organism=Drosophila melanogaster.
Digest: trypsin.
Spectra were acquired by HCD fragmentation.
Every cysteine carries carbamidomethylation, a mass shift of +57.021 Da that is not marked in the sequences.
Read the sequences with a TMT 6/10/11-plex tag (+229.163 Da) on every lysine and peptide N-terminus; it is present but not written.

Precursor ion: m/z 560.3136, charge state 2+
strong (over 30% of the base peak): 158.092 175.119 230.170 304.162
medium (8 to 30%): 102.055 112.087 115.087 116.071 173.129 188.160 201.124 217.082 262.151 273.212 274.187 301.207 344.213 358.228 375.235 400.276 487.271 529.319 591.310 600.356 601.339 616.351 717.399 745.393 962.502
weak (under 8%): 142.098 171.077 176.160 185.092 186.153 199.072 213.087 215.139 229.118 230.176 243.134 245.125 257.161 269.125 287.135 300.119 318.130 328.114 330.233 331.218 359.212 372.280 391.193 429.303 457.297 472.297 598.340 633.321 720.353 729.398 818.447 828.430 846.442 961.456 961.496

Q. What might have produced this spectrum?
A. AVESETVR
Estimated confidence: 0.99

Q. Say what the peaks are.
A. 102.055 immonium E, 112.087 immonium R-NH3, 158.092 y1-NH3, 175.119 y1, 230.170 intact tag, 257.161 y2-NH3, 273.212 a1, 274.187 y2, 300.119 int. SET-H2O, 301.207 b1, 318.130 int. SET, 372.280 a2, 375.235 y3, 400.276 b2, 529.319 b3, 591.310 y5, 598.340 b4-H2O, 616.351 b4, 717.399 a5, 720.353 y6, 745.393 b5, 818.447 a6, 828.430 b6-H2O, 846.442 b6

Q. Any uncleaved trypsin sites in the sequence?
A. Zero missed sites.

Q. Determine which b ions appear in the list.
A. b1, b2, b3, b4, b5 and b6.

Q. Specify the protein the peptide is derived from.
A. E3 ubiquitin-protein ligase Bre1 (Bre1, Q9VRP9), residues 665 to 672.

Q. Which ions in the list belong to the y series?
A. y1, y2, y3, y5 and y6.